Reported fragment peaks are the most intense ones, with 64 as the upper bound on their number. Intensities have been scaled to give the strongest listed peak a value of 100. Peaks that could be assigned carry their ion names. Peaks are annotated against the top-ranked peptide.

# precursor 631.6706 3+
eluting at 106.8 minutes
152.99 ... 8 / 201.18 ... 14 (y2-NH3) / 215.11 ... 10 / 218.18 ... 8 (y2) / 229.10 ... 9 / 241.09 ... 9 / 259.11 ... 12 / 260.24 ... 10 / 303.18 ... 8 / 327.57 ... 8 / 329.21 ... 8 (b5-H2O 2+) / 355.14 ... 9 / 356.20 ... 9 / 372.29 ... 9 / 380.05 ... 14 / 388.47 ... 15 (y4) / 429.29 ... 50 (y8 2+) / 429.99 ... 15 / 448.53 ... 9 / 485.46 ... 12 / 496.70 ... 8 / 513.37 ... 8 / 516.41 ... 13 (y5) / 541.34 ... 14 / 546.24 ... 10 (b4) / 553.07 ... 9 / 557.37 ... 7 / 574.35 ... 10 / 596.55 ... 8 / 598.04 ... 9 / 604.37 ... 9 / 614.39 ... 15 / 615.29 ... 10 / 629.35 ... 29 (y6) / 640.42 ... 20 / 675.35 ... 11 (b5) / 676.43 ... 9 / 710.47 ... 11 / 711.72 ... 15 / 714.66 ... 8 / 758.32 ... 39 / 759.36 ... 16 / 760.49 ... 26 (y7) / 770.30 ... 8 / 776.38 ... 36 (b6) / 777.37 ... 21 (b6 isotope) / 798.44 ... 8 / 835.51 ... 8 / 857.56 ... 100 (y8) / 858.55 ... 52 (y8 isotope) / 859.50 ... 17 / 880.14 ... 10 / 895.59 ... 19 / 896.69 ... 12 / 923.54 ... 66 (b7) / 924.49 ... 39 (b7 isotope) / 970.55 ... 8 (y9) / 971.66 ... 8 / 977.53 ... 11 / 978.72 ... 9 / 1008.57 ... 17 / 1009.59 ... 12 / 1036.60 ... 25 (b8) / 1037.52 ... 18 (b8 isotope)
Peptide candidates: {"[Formyl]-RVDFETFLPMLQAVAK": "moderate, 80%", "other": "very weak, 20%"}
Measured neutral mass: 1891.990 Da

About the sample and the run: The sample was taken from Homo sapiens. Cryosections lysed in SDS buffer with sonication, reduced (TCEP), alkylated (IAA), S-Trap trypsin digestion; nano-LC C18 120 min gradient, DIA acquisition on Orbitrap with iRT standards; MaxQuant library-based LFQ. The sample: material: skeletal muscle biopsy; clinical group: healthy (no neuromuscular disorder); extract: whole tissue protein lysate, tryptic digest. The proteins underwent trypsin digestion. The fragmentation method was HCD, and the measurements were made on Orbitrap Fusion Lumos. The fragment scans are low resolution (about ±0.5 m/z).